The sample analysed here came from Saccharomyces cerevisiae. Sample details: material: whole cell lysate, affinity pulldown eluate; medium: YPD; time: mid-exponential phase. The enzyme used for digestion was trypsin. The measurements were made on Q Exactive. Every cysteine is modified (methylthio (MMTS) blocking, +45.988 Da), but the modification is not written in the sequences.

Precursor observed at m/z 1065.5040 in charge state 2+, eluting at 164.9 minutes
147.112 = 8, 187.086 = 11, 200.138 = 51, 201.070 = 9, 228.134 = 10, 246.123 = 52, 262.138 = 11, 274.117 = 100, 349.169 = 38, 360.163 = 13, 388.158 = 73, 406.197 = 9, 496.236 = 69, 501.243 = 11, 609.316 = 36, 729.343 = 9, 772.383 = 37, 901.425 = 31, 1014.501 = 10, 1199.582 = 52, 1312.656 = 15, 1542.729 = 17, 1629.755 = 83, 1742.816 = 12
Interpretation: SWNISDDLGQIEYIFSDK, probability 99%
Mods: none
Chemical formula: C96H140N22O33
Error: -0.9 ppm
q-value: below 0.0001
Species: Saccharomyces cerevisiae
Measured neutral mass: 2128.993 Da
Stretches of unproven order: S1-W2, G9-Q10
Annotated peaks:
147.112,y1
200.138,internal NI-CO
228.134,internal NI
246.123,a2
262.138,y2
274.117,b2
349.169,y3
360.163,a3
388.158,b3
406.197,internal IEY
496.236,y4
501.243,b4
609.316,y5
772.383,y6
901.425,y7
1014.501,y8
1199.582,y10
1312.656,y11
1542.729,y13
1629.755,y14